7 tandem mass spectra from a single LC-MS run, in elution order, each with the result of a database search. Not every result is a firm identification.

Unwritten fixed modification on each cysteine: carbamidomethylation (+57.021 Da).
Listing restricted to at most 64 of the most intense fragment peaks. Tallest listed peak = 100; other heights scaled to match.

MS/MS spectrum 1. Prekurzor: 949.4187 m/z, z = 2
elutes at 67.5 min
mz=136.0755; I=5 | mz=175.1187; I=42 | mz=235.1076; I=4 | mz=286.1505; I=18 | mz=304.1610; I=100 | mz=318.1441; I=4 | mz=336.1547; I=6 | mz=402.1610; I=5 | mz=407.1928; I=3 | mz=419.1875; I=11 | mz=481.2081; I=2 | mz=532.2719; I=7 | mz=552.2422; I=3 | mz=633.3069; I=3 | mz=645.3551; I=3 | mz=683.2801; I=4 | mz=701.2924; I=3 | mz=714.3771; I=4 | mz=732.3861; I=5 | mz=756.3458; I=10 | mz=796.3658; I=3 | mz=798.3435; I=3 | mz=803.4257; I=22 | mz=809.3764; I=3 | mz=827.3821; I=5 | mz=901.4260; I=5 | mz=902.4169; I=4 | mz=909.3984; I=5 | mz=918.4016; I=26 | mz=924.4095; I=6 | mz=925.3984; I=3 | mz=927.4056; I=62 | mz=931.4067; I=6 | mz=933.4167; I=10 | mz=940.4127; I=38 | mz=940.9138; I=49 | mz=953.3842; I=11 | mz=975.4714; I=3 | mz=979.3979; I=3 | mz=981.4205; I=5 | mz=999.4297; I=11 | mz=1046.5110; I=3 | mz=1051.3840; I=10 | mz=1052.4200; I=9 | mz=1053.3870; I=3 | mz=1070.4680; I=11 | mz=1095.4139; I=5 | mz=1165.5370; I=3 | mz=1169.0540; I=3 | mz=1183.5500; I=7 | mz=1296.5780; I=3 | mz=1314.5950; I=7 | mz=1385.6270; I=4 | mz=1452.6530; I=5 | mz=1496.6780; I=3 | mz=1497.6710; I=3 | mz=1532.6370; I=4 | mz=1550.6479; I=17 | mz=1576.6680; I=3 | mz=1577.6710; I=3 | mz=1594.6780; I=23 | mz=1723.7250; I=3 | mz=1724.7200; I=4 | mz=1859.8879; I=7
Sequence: none found

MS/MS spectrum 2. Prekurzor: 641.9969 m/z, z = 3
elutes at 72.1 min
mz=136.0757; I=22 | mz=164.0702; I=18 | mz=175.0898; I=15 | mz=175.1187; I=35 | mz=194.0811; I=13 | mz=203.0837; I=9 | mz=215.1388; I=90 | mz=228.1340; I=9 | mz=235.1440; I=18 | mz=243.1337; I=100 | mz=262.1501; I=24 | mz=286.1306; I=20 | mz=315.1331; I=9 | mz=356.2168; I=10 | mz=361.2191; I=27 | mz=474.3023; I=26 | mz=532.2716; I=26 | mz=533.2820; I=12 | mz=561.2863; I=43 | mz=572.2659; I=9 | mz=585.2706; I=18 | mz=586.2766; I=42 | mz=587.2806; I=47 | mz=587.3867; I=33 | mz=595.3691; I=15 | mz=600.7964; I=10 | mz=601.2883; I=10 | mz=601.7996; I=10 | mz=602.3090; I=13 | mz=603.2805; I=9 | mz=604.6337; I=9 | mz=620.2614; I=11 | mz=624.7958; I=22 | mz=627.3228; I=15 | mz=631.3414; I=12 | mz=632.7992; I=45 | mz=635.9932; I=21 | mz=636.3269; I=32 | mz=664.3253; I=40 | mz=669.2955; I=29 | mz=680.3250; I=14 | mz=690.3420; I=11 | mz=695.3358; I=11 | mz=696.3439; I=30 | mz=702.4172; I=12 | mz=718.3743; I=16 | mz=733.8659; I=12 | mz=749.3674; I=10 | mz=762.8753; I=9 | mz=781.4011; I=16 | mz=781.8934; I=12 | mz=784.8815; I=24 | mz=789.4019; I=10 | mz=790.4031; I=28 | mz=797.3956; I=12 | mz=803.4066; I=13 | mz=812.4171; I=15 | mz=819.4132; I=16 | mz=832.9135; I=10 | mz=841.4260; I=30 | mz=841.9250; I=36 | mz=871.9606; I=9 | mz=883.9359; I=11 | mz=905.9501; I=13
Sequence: LEIAETLTQNADLIVSR with a potassium ion in place of a proton (+37.956 Da) (unlocalised)
Probability correct: 0.90
Close rivals: none close
Protein's organism: Synechocystis sp.
Peak annotations:
mz=136.0757; I=22; id=? | mz=164.0702; I=18; id=? | mz=175.0898; I=15; id=? | mz=175.1187; I=35; id=y1 | mz=194.0811; I=13; id=? | mz=203.0837; I=9; id=? | mz=215.1388; I=90; id=a2 | mz=228.1340; I=9; id=? | mz=235.1440; I=18; id=? | mz=243.1337; I=100; id=b2 | mz=262.1501; I=24; id=y2 | mz=286.1306; I=20; id=? | mz=315.1331; I=9; id=? | mz=356.2168; I=10; id=b3 | mz=361.2191; I=27; id=y3 | mz=474.3023; I=26; id=y4 | mz=532.2716; I=26; id=? | mz=533.2820; I=12; id=? | mz=561.2863; I=43; id=y15^3 | mz=572.2659; I=9; id=? | mz=585.2706; I=18; id=? | mz=586.2766; I=42; id=? | mz=587.2806; I=47; id=? | mz=587.3867; I=33; id=y5 | mz=595.3691; I=15; id=? | mz=600.7964; I=10; id=? | mz=601.2883; I=10; id=? | mz=601.7996; I=10; id=? | mz=602.3090; I=13; id=? | mz=603.2805; I=9; id=? | mz=604.6337; I=9; id=? | mz=620.2614; I=11; id=? | mz=624.7958; I=22; id=? | mz=627.3228; I=15; id=? | mz=631.3414; I=12; id=? | mz=632.7992; I=45; id=? | mz=635.9932; I=21; id=p-18^3 | mz=636.3269; I=32; id=p-17^3 | mz=664.3253; I=40; id=? | mz=669.2955; I=29; id=? | mz=680.3250; I=14; id=? | mz=690.3420; I=11; id=? | mz=695.3358; I=11; id=? | mz=696.3439; I=30; id=? | mz=702.4172; I=12; id=y6 | mz=718.3743; I=16; id=? | mz=733.8659; I=12; id=? | mz=749.3674; I=10; id=y13^2 | mz=762.8753; I=9; id=? | mz=781.4011; I=16; id=? | mz=781.8934; I=12; id=? | mz=784.8815; I=24; id=y14^2 | mz=789.4019; I=10; id=? | mz=790.4031; I=28; id=? | mz=797.3956; I=12; id=? | mz=803.4066; I=13; id=? | mz=812.4171; I=15; id=? | mz=819.4132; I=16; id=? | mz=832.9135; I=10; id=y15-17^2 | mz=841.4260; I=30; id=y15^2 | mz=841.9250; I=36; id=y15^2 13C | mz=871.9606; I=9; id=? | mz=883.9359; I=11; id=? | mz=905.9501; I=13; id=y16^2

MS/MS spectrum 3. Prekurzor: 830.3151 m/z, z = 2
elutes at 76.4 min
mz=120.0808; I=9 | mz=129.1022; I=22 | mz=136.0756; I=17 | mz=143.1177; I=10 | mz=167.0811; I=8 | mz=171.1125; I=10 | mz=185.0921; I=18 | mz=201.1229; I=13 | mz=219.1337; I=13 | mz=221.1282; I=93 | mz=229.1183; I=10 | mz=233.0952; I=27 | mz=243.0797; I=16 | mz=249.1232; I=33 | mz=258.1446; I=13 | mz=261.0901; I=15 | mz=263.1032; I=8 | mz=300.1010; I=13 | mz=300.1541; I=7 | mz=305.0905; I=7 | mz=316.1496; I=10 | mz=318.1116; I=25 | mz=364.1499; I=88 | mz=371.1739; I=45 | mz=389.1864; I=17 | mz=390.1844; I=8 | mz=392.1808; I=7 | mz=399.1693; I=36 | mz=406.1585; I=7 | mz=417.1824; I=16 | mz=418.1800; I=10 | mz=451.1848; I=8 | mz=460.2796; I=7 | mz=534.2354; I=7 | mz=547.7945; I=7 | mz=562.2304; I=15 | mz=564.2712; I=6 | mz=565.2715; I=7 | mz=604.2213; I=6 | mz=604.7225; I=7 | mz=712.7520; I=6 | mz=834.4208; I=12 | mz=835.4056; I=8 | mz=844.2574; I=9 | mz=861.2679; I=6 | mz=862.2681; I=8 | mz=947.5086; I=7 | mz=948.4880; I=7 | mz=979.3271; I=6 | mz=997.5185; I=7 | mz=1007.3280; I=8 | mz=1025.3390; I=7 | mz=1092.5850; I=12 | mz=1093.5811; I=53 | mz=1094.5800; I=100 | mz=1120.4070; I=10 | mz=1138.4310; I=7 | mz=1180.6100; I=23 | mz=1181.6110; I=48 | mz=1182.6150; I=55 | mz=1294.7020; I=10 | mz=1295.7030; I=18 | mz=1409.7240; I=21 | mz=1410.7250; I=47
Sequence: EMGVYLDYICSGLS, carrying an iron(III) ion in place of three protons (+52.911 Da) at an undetermined site
Probability correct: 0.40
Close rivals: none close
Peak annotations:
mz=120.0808; I=9; id=? | mz=129.1022; I=22; id=? | mz=136.0756; I=17; id=Y immonium | mz=143.1177; I=10; id=? | mz=167.0811; I=8; id=? | mz=171.1125; I=10; id=? | mz=185.0921; I=18; id=? | mz=201.1229; I=13; id=y2-18 | mz=219.1337; I=13; id=y2 | mz=221.1282; I=93; id=? | mz=229.1183; I=10; id=? | mz=233.0952; I=27; id=a2 | mz=243.0797; I=16; id=b2-18 | mz=249.1232; I=33; id=? | mz=258.1446; I=13; id=y3-18 | mz=261.0901; I=15; id=b2 | mz=263.1032; I=8; id=? | mz=300.1010; I=13; id=b3-18 | mz=300.1541; I=7; id=? | mz=305.0905; I=7; id=? | mz=316.1496; I=10; id=? | mz=318.1116; I=25; id=b3 | mz=364.1499; I=88; id=? | mz=371.1739; I=45; id=? | mz=389.1864; I=17; id=a4 | mz=390.1844; I=8; id=? | mz=392.1808; I=7; id=? | mz=399.1693; I=36; id=b4-18 | mz=406.1585; I=7; id=? | mz=417.1824; I=16; id=b4 | mz=418.1800; I=10; id=? | mz=451.1848; I=8; id=? | mz=460.2796; I=7; id=? | mz=534.2354; I=7; id=? | mz=547.7945; I=7; id=? | mz=562.2304; I=15; id=b5-18 | mz=564.2712; I=6; id=? | mz=565.2715; I=7; id=? | mz=604.2213; I=6; id=? | mz=604.7225; I=7; id=? | mz=712.7520; I=6; id=? | mz=834.4208; I=12; id=? | mz=835.4056; I=8; id=? | mz=844.2574; I=9; id=? | mz=861.2679; I=6; id=b7 | mz=862.2681; I=8; id=? | mz=947.5086; I=7; id=? | mz=948.4880; I=7; id=? | mz=979.3271; I=6; id=? | mz=997.5185; I=7; id=? | mz=1007.3280; I=8; id=? | mz=1025.3390; I=7; id=? | mz=1092.5850; I=12; id=? | mz=1093.5811; I=53; id=? | mz=1094.5800; I=100; id=? | mz=1120.4070; I=10; id=? | mz=1138.4310; I=7; id=? | mz=1180.6100; I=23; id=? | mz=1181.6110; I=48; id=? | mz=1182.6150; I=55; id=? | mz=1294.7020; I=10; id=? | mz=1295.7030; I=18; id=? | mz=1409.7240; I=21; id=? | mz=1410.7250; I=47; id=?

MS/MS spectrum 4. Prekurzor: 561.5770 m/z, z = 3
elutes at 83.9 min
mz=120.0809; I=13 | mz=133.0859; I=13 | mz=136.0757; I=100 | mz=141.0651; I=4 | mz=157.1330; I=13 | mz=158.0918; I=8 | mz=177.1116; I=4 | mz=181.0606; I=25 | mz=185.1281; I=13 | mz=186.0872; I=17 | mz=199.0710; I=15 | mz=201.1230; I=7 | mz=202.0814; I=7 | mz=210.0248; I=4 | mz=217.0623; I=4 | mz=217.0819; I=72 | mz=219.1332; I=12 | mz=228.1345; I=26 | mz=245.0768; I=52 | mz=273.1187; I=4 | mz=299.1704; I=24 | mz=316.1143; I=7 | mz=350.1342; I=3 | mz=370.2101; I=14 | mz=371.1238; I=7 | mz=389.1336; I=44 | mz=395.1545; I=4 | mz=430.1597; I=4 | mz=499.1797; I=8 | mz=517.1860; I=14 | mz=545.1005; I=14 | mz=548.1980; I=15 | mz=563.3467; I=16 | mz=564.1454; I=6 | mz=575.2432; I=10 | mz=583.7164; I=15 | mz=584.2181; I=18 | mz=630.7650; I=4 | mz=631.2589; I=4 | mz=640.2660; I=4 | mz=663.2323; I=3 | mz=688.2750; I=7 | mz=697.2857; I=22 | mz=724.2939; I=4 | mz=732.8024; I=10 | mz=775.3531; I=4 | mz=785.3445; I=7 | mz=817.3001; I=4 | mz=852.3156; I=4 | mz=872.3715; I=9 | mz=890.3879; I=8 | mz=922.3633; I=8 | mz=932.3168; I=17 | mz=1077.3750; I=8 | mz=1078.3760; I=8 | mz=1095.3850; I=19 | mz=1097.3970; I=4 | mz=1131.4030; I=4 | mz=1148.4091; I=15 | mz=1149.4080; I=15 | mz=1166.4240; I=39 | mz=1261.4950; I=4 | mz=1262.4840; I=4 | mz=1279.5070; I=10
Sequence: DEANSYLDYAINALS with an aluminium ion in place of three protons (+23.958 Da) (unlocalised)
Probability correct: 0.90
Close rivals: none close
Protein's organism: Synechocystis sp.
Peak annotations:
mz=120.0809; I=13; id=? | mz=133.0859; I=13; id=? | mz=136.0757; I=100; id=Y immonium | mz=141.0651; I=4; id=? | mz=157.1330; I=13; id=int. AI-28 | mz=158.0918; I=8; id=int. AN-28 | mz=177.1116; I=4; id=? | mz=181.0606; I=25; id=? | mz=185.1281; I=13; id=int. AI | mz=186.0872; I=17; id=int. AN | mz=199.0710; I=15; id=? | mz=201.1230; I=7; id=y2-18 | mz=202.0814; I=7; id=int. NS | mz=210.0248; I=4; id=? | mz=217.0623; I=4; id=? | mz=217.0819; I=72; id=a2 | mz=219.1332; I=12; id=y2 | mz=228.1345; I=26; id=int. IN | mz=245.0768; I=52; id=b2 | mz=273.1187; I=4; id=int. ANS | mz=299.1704; I=24; id=int. AIN | mz=316.1143; I=7; id=b3 | mz=350.1342; I=3; id=? | mz=370.2101; I=14; id=int. AINA | mz=371.1238; I=7; id=? | mz=389.1336; I=44; id=? | mz=395.1545; I=4; id=? | mz=430.1597; I=4; id=b4 | mz=499.1797; I=8; id=b5-18 | mz=517.1860; I=14; id=b5 | mz=545.1005; I=14; id=? | mz=548.1980; I=15; id=? | mz=563.3467; I=16; id=? | mz=564.1454; I=6; id=? | mz=575.2432; I=10; id=? | mz=583.7164; I=15; id=? | mz=584.2181; I=18; id=? | mz=630.7650; I=4; id=? | mz=631.2589; I=4; id=? | mz=640.2660; I=4; id=? | mz=663.2323; I=3; id=b6-17 | mz=688.2750; I=7; id=? | mz=697.2857; I=22; id=? | mz=724.2939; I=4; id=? | mz=732.8024; I=10; id=? | mz=775.3531; I=4; id=? | mz=785.3445; I=7; id=? | mz=817.3001; I=4; id=? | mz=852.3156; I=4; id=? | mz=872.3715; I=9; id=y8-18 | mz=890.3879; I=8; id=y8 | mz=922.3633; I=8; id=? | mz=932.3168; I=17; id=b8 | mz=1077.3750; I=8; id=b9-18 | mz=1078.3760; I=8; id=b9-17 | mz=1095.3850; I=19; id=b9 | mz=1097.3970; I=4; id=? | mz=1131.4030; I=4; id=? | mz=1148.4091; I=15; id=b10-18 | mz=1149.4080; I=15; id=b10-17 | mz=1166.4240; I=39; id=b10 | mz=1261.4950; I=4; id=b11-18 | mz=1262.4840; I=4; id=b11-17 | mz=1279.5070; I=10; id=b11

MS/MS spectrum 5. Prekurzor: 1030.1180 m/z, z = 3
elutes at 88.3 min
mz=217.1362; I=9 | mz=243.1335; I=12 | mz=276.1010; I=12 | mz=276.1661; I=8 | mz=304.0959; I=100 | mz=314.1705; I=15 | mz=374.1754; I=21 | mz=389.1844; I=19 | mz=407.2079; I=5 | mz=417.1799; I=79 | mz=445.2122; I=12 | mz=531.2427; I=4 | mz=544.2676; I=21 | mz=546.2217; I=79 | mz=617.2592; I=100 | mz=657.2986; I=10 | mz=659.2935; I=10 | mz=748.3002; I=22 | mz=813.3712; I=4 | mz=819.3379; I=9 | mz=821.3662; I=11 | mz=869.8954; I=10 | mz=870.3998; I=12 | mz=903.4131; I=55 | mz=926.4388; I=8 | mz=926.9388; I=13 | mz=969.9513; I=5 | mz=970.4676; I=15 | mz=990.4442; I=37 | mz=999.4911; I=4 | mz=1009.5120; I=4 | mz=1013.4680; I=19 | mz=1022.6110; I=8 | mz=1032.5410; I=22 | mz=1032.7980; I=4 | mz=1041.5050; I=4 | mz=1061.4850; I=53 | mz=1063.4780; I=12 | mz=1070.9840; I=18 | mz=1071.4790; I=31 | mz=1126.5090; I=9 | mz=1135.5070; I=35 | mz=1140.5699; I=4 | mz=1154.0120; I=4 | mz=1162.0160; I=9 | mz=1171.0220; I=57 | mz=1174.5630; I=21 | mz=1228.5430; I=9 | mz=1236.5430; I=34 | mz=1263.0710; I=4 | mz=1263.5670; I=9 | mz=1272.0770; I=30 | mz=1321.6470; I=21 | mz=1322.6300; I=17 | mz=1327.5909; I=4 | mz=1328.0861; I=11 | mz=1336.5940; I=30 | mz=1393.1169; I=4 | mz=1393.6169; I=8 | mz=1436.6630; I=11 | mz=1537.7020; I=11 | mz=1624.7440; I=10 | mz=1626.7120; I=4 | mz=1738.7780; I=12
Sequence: (+43.01)-EMIEAMAEDSSLNSTDFIASPFDHMTR
Probability correct: 0.90
Close rivals: none close
Explained intensity: 85%; Bond coverage: 23 of 26; Protein's organism: Synechocystis sp.
Peak annotations:
mz=217.1362; I=9; id=? | mz=243.1335; I=12; id=int. IE | mz=276.1010; I=12; id=a2 | mz=276.1661; I=8; id=y2 | mz=304.0959; I=100; id=b2 | mz=314.1705; I=15; id=int. IEA | mz=374.1754; I=21; id=int. MIE | mz=389.1844; I=19; id=a3 | mz=407.2079; I=5; id=y3 | mz=417.1799; I=79; id=b3 | mz=445.2122; I=12; id=int. MIEA | mz=531.2427; I=4; id=y9^2 | mz=544.2676; I=21; id=y4 | mz=546.2217; I=79; id=b4 | mz=617.2592; I=100; id=b5 | mz=657.2986; I=10; id=? | mz=659.2935; I=10; id=y5 | mz=748.3002; I=22; id=b6 | mz=813.3712; I=4; id=? | mz=819.3379; I=9; id=b7 | mz=821.3662; I=11; id=? | mz=869.8954; I=10; id=y15^2 | mz=870.3998; I=12; id=y15^2 13C | mz=903.4131; I=55; id=y7 | mz=926.4388; I=8; id=y16^2 | mz=926.9388; I=13; id=y16^2 13C | mz=969.9513; I=5; id=y17^2 | mz=970.4676; I=15; id=? | mz=990.4442; I=37; id=y8 | mz=999.4911; I=4; id=? | mz=1009.5120; I=4; id=? | mz=1013.4680; I=19; id=y18^2 | mz=1022.6110; I=8; id=? | mz=1032.5410; I=22; id=? | mz=1032.7980; I=4; id=? | mz=1041.5050; I=4; id=? | mz=1061.4850; I=53; id=y9 | mz=1063.4780; I=12; id=? | mz=1070.9840; I=18; id=y19^2 | mz=1071.4790; I=31; id=y19^2 13C | mz=1126.5090; I=9; id=y20-18^2 | mz=1135.5070; I=35; id=y20^2 | mz=1140.5699; I=4; id=? | mz=1154.0120; I=4; id=? | mz=1162.0160; I=9; id=y21-18^2 | mz=1171.0220; I=57; id=y21^2 | mz=1174.5630; I=21; id=y10 | mz=1228.5430; I=9; id=? | mz=1236.5430; I=34; id=y22^2 | mz=1263.0710; I=4; id=? | mz=1263.5670; I=9; id=? | mz=1272.0770; I=30; id=? | mz=1321.6470; I=21; id=y11 | mz=1322.6300; I=17; id=? | mz=1327.5909; I=4; id=y24-18^2 | mz=1328.0861; I=11; id=y24-18^2 13C | mz=1336.5940; I=30; id=y24^2 | mz=1393.1169; I=4; id=y25^2 | mz=1393.6169; I=8; id=y25^2 13C | mz=1436.6630; I=11; id=y12 | mz=1537.7020; I=11; id=y13 | mz=1624.7440; I=10; id=y14 | mz=1626.7120; I=4; id=? | mz=1738.7780; I=12; id=y15

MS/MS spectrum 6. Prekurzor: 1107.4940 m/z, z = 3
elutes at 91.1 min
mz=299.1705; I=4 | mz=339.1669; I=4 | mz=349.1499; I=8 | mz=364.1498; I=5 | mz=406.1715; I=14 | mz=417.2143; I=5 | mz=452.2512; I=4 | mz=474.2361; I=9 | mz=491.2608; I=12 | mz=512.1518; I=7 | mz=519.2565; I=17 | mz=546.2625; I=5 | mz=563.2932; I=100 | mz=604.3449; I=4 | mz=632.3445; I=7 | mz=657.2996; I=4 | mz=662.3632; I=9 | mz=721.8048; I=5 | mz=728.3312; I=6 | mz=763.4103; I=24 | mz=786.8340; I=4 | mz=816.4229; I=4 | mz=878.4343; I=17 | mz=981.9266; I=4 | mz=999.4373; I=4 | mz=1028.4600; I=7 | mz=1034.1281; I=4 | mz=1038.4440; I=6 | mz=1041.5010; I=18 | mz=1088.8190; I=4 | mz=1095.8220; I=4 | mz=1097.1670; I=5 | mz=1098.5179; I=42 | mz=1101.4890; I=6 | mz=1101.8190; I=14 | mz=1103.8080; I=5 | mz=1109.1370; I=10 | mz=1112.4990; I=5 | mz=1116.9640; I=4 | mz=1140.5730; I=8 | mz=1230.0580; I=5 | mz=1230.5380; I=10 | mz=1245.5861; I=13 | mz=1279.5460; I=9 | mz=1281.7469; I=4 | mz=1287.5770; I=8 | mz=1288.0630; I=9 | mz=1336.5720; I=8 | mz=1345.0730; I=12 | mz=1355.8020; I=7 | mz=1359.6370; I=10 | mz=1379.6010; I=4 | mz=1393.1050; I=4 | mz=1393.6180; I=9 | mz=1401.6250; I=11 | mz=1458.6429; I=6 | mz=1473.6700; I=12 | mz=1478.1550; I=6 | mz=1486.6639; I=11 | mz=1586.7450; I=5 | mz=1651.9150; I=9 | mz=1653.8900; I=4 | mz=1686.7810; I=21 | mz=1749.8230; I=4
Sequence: GYQGLIDDLLNSDEYLNNFGYDTVPYQR, carrying a calcium ion in place of two protons (+37.947 Da) at an undetermined site
Probability correct: 0.90
Close rivals: none close
Protein's organism: Synechocystis sp.
Peak annotations:
mz=299.1705; I=4; id=int. QGL | mz=339.1669; I=4; id=? | mz=349.1499; I=8; id=b3 | mz=364.1498; I=5; id=? | mz=406.1715; I=14; id=b4 | mz=417.2143; I=5; id=? | mz=452.2512; I=4; id=? | mz=474.2361; I=9; id=? | mz=491.2608; I=12; id=a5 | mz=512.1518; I=7; id=? | mz=519.2565; I=17; id=b5 | mz=546.2625; I=5; id=y4-17 | mz=563.2932; I=100; id=y4 | mz=604.3449; I=4; id=a6 | mz=632.3445; I=7; id=b6 | mz=657.2996; I=4; id=? | mz=662.3632; I=9; id=y5 | mz=721.8048; I=5; id=? | mz=728.3312; I=6; id=y12-18^2 | mz=763.4103; I=24; id=y6 | mz=786.8340; I=4; id=? | mz=816.4229; I=4; id=? | mz=878.4343; I=17; id=y7 | mz=981.9266; I=4; id=? | mz=999.4373; I=4; id=? | mz=1028.4600; I=7; id=? | mz=1034.1281; I=4; id=y26^3 | mz=1038.4440; I=6; id=? | mz=1041.5010; I=18; id=y8 | mz=1088.8190; I=4; id=? | mz=1095.8220; I=4; id=? | mz=1097.1670; I=5; id=? | mz=1098.5179; I=42; id=y9 | mz=1101.4890; I=6; id=p-18^3 | mz=1101.8190; I=14; id=p-17^3 | mz=1103.8080; I=5; id=? | mz=1109.1370; I=10; id=? | mz=1112.4990; I=5; id=? | mz=1116.9640; I=4; id=y18^2 | mz=1140.5730; I=8; id=? | mz=1230.0580; I=5; id=y20^2 | mz=1230.5380; I=10; id=? | mz=1245.5861; I=13; id=y10 | mz=1279.5460; I=9; id=? | mz=1281.7469; I=4; id=? | mz=1287.5770; I=8; id=y21^2 | mz=1288.0630; I=9; id=? | mz=1336.5720; I=8; id=y22-17^2 | mz=1345.0730; I=12; id=y22^2 | mz=1355.8020; I=7; id=? | mz=1359.6370; I=10; id=y11 | mz=1379.6010; I=4; id=? | mz=1393.1050; I=4; id=y23-17^2 | mz=1393.6180; I=9; id=y23-17^2 13C | mz=1401.6250; I=11; id=y23^2 | mz=1458.6429; I=6; id=? | mz=1473.6700; I=12; id=y12 | mz=1478.1550; I=6; id=y25-17^2 | mz=1486.6639; I=11; id=y25^2 | mz=1586.7450; I=5; id=y13 | mz=1651.9150; I=9; id=? | mz=1653.8900; I=4; id=? | mz=1686.7810; I=21; id=? | mz=1749.8230; I=4; id=y14

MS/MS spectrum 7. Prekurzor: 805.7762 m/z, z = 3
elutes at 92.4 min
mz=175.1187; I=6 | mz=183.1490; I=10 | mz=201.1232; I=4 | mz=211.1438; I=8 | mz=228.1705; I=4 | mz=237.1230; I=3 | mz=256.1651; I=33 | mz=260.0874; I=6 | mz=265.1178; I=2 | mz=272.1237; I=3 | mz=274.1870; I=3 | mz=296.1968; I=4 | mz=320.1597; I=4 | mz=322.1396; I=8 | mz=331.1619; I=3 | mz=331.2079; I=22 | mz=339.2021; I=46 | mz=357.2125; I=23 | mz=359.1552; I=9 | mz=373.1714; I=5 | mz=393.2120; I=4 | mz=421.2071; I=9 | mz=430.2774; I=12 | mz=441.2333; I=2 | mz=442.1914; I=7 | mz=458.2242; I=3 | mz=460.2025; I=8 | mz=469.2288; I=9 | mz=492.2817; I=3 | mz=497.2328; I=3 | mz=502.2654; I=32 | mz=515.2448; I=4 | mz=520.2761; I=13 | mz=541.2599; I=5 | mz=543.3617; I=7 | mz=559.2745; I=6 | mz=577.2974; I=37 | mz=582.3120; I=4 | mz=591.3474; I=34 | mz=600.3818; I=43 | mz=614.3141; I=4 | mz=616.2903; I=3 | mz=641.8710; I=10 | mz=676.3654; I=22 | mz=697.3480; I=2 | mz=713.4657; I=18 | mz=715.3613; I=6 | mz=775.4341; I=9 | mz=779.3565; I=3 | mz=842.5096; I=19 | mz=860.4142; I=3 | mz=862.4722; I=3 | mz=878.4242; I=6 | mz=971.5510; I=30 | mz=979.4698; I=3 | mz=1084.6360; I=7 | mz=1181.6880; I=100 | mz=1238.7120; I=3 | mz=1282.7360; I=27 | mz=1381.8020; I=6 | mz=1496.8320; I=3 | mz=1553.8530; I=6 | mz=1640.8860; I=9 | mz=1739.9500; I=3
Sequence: (+43.01)-LVTYGVVSGDVTPIEEIGLVGVR
Probability correct: 0.90
Close rivals: none close
Explained intensity: 89%; Bond coverage: 21 of 22; Protein's organism: Synechocystis sp.
Peak annotations:
mz=175.1187; I=6; id=y1 | mz=183.1490; I=10; id=int. PI-28 | mz=201.1232; I=4; id=int. VT | mz=211.1438; I=8; id=int. PI | mz=228.1705; I=4; id=a2 | mz=237.1230; I=3; id=int. TY-28 | mz=256.1651; I=33; id=b2 | mz=260.0874; I=6; id=int. SGD | mz=265.1178; I=2; id=int. TY | mz=272.1237; I=3; id=int. GDV | mz=274.1870; I=3; id=y2 | mz=296.1968; I=4; id=? | mz=320.1597; I=4; id=int. YGV | mz=322.1396; I=8; id=int. TYG | mz=331.1619; I=3; id=? | mz=331.2079; I=22; id=y3 | mz=339.2021; I=46; id=b3-18 | mz=357.2125; I=23; id=b3 | mz=359.1552; I=9; id=int. VSGD | mz=373.1714; I=5; id=int. GDVT | mz=393.2120; I=4; id=? | mz=421.2071; I=9; id=int. VTYG | mz=430.2774; I=12; id=y4 | mz=441.2333; I=2; id=int. TPIE | mz=442.1914; I=7; id=? | mz=458.2242; I=3; id=? | mz=460.2025; I=8; id=? | mz=469.2288; I=9; id=int. PIEE | mz=492.2817; I=3; id=a4 | mz=497.2328; I=3; id=? | mz=502.2654; I=32; id=b4-18 | mz=515.2448; I=4; id=? | mz=520.2761; I=13; id=b4 | mz=541.2599; I=5; id=? | mz=543.3617; I=7; id=y5 | mz=559.2745; I=6; id=? | mz=577.2974; I=37; id=b5 | mz=582.3120; I=4; id=int. PIEEI | mz=591.3474; I=34; id=y11^2 | mz=600.3818; I=43; id=y6 | mz=614.3141; I=4; id=? | mz=616.2903; I=3; id=? | mz=641.8710; I=10; id=y12^2 | mz=676.3654; I=22; id=b6 | mz=697.3480; I=2; id=? | mz=713.4657; I=18; id=y7 | mz=715.3613; I=6; id=? | mz=775.4341; I=9; id=b7 | mz=779.3565; I=3; id=? | mz=842.5096; I=19; id=y8 | mz=860.4142; I=3; id=? | mz=862.4722; I=3; id=b8 | mz=878.4242; I=6; id=? | mz=971.5510; I=30; id=y9 | mz=979.4698; I=3; id=? | mz=1084.6360; I=7; id=y10 | mz=1181.6880; I=100; id=y11 | mz=1238.7120; I=3; id=? | mz=1282.7360; I=27; id=y12 | mz=1381.8020; I=6; id=y13 | mz=1496.8320; I=3; id=y14 | mz=1553.8530; I=6; id=y15 | mz=1640.8860; I=9; id=y16 | mz=1739.9500; I=3; id=y17

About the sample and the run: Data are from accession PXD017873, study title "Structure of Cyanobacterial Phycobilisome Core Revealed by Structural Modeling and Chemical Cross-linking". Sample origin: Synechocystis sp. PCC 6803 substr. GT-S. The study aims to model the structure of the cyanobacterial phycobilisome core and its coupling to the photosystems. Isolated phycobilisome core preparations were cross-linked with an isotope-coded cross-linker, and the cross-links were identified by mass spectrometry. The cross-link restraints were combined with homology modeling. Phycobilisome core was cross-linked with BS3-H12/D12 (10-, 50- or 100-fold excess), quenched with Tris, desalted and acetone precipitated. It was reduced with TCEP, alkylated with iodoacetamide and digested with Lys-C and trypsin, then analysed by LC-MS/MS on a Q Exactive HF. Conditions of this sample: treatment: BS3 chemical cross-linking. The proteins underwent trypsin digestion. The experiment used Q Exactive HF as its mass spectrometer.